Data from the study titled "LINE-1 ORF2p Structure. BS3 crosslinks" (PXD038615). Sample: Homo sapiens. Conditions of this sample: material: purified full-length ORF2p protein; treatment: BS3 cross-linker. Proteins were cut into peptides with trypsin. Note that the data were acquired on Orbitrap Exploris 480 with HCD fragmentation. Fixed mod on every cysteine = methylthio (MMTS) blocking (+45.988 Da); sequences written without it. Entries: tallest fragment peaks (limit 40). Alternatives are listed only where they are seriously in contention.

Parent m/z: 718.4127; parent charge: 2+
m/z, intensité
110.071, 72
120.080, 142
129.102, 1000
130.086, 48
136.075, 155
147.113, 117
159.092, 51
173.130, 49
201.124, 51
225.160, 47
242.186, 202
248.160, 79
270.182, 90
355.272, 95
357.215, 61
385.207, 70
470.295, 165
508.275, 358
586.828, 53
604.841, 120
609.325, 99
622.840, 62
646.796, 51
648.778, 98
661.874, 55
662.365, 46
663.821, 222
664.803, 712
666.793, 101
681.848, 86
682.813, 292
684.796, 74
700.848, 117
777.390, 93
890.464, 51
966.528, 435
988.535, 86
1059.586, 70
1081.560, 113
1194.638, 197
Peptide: LKLDPFLTPYTK
Estimated confidence: 0.99
Elemental formula: C70H110N14O18
Calculated monoisotopic mass: 1434.8123 Da
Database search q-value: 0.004
From protein: LINE-1 retrotransposable element ORF2 protein (O00370)
Protein positions: 947-958
Taxon: Homo sapiens
Precursor neutral mass: 1434.811 Da
Order not fixed by the main ion series: P5-L7, P9-Y10
Annotated peaks: immonium F = 120.080; y1-H2O = 129.102; y1-NH3 = 130.086; immonium Y = 136.075; y1 = 147.113; b2-NH3 = 225.160; b2 = 242.186; y2 = 248.160; b3 = 355.272; int. KLD = 357.215; b4 = 470.295; y4 = 508.275; y5 = 609.325; y11++ = 661.874; y8 = 966.528; y9 = 1081.560; y10 = 1194.638